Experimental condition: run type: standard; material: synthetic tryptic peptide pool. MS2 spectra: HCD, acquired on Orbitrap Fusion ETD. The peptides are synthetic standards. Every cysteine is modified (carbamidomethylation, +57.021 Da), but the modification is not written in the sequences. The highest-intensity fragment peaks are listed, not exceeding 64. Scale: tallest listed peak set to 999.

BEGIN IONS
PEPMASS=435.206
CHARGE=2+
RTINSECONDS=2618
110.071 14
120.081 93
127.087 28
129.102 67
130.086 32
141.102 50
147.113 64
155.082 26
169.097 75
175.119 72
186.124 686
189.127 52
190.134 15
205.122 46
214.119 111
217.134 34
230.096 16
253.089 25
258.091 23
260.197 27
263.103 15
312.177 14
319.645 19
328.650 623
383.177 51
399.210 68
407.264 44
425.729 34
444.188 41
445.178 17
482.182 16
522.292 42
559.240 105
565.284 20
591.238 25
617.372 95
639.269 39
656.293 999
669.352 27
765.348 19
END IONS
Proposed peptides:
1. NVPCSHR | 99%
Modifications: only the fixed ones
Formula: C34H56N14O11S
Monoisotopic mass: 868.3974 Da
Matched intensity: 74%
Bond coverage: 5 of 6
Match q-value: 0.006
Residues the ladder does not order: N1-V2
Ions assigned:
175.119,y1
312.177,y2
399.210,y3
559.240,y4
656.293,y5
328.650,y5 2+
214.119,b2
639.269,y5-NH3
319.645,y5-H2O 2+
186.124,a2
230.096,int. PC-CO
258.091,int. PC
444.188,int. VPCS
482.182,int. PCSH
110.071,immonium H